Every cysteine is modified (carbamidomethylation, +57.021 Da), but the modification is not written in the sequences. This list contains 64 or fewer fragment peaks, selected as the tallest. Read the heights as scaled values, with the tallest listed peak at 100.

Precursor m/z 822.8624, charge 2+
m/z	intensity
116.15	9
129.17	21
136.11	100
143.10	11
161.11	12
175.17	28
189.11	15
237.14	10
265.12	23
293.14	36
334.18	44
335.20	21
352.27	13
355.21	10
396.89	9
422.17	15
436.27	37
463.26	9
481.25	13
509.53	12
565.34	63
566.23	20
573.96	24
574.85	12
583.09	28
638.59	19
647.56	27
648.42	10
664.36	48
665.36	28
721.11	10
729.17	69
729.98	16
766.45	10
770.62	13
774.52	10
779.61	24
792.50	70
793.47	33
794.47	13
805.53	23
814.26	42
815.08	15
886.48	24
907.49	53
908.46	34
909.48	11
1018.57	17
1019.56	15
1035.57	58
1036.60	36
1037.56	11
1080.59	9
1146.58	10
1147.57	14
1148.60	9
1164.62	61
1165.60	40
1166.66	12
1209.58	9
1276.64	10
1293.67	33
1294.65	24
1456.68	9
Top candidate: STYEEQDKVETCR (prob. 99%)
Elemental formula: C66H105N19O28S
Calculated mass: 1643.7097 Da
Error: +0.3 ppm
Explained intensity: 77%
Backbone bonds with an ion: 12 of 12
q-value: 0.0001
Protein's organism: Exaiptasia diaphana
Explained peaks:
136.11: immonium Y
161.11: a2
175.17: y1
189.11: b2
334.18: b3-H2O
335.20: y2
352.27: b3
396.89: y6++
436.27: y3
463.26: b4-H2O
481.25: b4
565.34: y4
566.23: y4 isotope
573.96: y9-H2O++
583.09: y9++
647.56: y10++
664.36: y5
665.36: y5 isotope
729.17: y11++
779.61: y12++
792.50: y6
793.47: y6 isotope
814.26: precursor-H2O++
907.49: y7
908.46: y7 isotope
1018.57: y8-NH3
1035.57: y8
1036.60: y8 isotope
1080.59: b9
1146.58: y9-H2O
1147.57: y9-NH3
1148.60: y9-NH3 isotope
1164.62: y9
1165.60: y9 isotope
1209.58: b10
1276.64: y10-NH3
1293.67: y10
1294.65: y10 isotope
1456.68: y11

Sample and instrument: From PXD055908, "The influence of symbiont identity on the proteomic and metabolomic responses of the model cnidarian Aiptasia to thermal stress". Sample source (organism): Exaiptasia diaphana. Sample conditions: material: host tissue fraction (symbionts removed). The peptides come from proteins digested with trypsin. The mass spectrometer used was Orbitrap Fusion Lumos, with HCD as the fragmentation method. Fragments were measured at unit resolution, so match them within 0.5 m/z.